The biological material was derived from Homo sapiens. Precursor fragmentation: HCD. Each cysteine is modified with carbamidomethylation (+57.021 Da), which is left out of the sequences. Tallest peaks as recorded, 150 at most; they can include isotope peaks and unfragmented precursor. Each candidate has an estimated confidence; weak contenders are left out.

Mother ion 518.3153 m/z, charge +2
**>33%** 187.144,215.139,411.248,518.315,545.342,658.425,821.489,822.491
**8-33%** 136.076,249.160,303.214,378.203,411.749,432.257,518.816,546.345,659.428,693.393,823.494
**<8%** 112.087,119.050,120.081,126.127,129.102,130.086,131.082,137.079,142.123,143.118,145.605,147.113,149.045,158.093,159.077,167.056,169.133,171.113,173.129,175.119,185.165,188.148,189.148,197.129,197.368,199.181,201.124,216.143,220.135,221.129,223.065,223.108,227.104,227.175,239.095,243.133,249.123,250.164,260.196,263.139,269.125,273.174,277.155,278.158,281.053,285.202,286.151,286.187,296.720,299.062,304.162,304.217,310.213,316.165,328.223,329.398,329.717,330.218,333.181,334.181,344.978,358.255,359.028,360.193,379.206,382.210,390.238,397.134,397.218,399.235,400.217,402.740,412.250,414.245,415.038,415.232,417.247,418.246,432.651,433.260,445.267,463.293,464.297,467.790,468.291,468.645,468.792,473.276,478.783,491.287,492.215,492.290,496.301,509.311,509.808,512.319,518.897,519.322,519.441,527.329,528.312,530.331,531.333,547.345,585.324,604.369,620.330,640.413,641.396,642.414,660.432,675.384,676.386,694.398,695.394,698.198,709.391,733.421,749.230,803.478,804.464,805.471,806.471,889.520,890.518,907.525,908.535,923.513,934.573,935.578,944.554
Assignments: 821.489 y(6), 187.144 a(2), 518.315 prec 2+, 658.425 y(5), 545.342 y(4), 215.139 b(2), 822.491 y(6) 13C, 411.248 y(6) 2+, 136.076 imm(Y), 518.816 prec 2+ 13C, 378.203 b(3), 659.428 y(5) 13C, 411.749 y(6) 2+ 13C, 249.160 int LY-CO, 432.257 y(3), 823.494 y(6) 13C2, 546.345 y(4) 13C, 303.214 y(2), 188.148 a(2) 13C, 277.155 int LY, 519.322 prec 2+ 13C2, 467.790 y(7) 2+, 804.464 y(6)-NH3, 491.287 b(4), 216.143 b(2) 13C, 468.291 y(7) 2+ 13C, 934.573 y(7), 412.250 y(6) 2+ 13C2, 433.260 y(3) 13C, 379.206 b(3) 13C, 660.432 y(5) 13C2, 803.478 y(6)-H2O, 147.113 y(1), 509.311 prec-H2O 2+, 329.717 y(5) 2+, 137.079 imm(Y) 13C, 250.164 int LY-CO 13C, 129.102 y(1)-H2O, 360.193 b(3)-H2O, 528.312 y(4)-NH3, 641.396 y(5)-NH3, 889.520 b(7), 547.345 y(4) 13C2, 390.238 int LYL, 805.471 y(6)-NH3 13C, 527.329 y(4)-H2O, 512.319 int LIER, 492.290 b(4) 13C, 278.158 int LY 13C, 463.293 a(4), 468.792 y(7) 2+ 13C2, 304.217 y(2) 13C, 286.187 y(2)-NH3, 473.276 b(4)-H2O, 640.413 y(5)-H2O, 399.235 int IER, 509.808 prec-H2O 2+ 13C, 890.518 b(7) 13C, 935.578 y(7) 13C, 415.232 y(3)-NH3, 330.218 y(5) 2+ 13C, 130.086 y(1)-NH3, 199.181 int LI-CO, 197.129 b(2)-H2O, 227.175 int LI, 464.297 a(4) 13C, 414.245 y(3)-H2O, 243.133 int IE, 604.369 b(5), 273.174 y(4) 2+, 286.151 int ER, 733.421 b(6), 285.202 y(2)-H2O, 112.087 imm(R-NH3)
Putative peptide: TLYLIERK
Match probability: 0.99
Molecular formula: C48H82N12O13
Theoretical neutral mass: 1034.6124 Da
Mass error: +3.5 ppm
Cleavages seen: 7 of 7
Taxon: Homo sapiens
Observed mass: 1034.616 Da
Residues the ladder does not order: none